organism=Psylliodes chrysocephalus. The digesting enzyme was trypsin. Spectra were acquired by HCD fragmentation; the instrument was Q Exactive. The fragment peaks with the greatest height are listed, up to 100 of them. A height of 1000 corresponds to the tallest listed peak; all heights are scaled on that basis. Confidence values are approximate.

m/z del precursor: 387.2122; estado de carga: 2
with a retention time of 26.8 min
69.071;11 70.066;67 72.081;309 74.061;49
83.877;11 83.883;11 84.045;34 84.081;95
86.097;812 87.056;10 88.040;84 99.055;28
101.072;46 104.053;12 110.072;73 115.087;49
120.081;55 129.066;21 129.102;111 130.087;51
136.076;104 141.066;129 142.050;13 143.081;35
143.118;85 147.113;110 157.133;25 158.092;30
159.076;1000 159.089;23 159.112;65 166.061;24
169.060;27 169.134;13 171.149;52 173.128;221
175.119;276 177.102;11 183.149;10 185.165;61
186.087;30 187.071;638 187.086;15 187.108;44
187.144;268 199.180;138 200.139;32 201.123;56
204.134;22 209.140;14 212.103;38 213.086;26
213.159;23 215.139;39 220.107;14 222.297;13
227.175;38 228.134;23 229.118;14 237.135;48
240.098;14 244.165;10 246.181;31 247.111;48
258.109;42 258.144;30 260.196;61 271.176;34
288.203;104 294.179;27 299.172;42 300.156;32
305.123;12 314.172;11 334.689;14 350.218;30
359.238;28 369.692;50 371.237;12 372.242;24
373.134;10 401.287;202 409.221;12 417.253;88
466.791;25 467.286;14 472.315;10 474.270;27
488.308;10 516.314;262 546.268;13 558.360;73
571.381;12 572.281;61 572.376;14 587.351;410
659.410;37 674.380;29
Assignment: DAADLIR - 0.98
Modifications: none; Mass error: +2.5 ppm; Matched intensity: 56%; Cleavages seen: 5 of 6; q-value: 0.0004; Protein match: Calcium/calmodulin-dependent protein kinase type 1 (PSYICH_LOCUS4137, A0A9P0CP16); Protein's organism: Psylliodes chrysocephalus; Order taken from the database: D1-A2
Assigned peaks: {"y1": 175.119, "y2": 288.203, "y3": 401.287, "y4": 516.314, "y5": 587.351, "y5^2": 294.179, "b2": 187.071, "b3": 258.109, "b4": 373.134, "y1-NH3": 158.092, "y2-NH3": 271.176, "b2-H2O": 169.060, "b3-H2O": 240.098, "a1": 88.040, "a2": 159.076, "int(AA-CO)": 115.087, "int(AA)": 143.081, "int(LI-CO)": 199.180, "int(DL-CO)": 201.123, "int(LI)": 227.175, "int(DL)": 229.118, "int(ADL)": 300.156, "imm L/I": 86.097}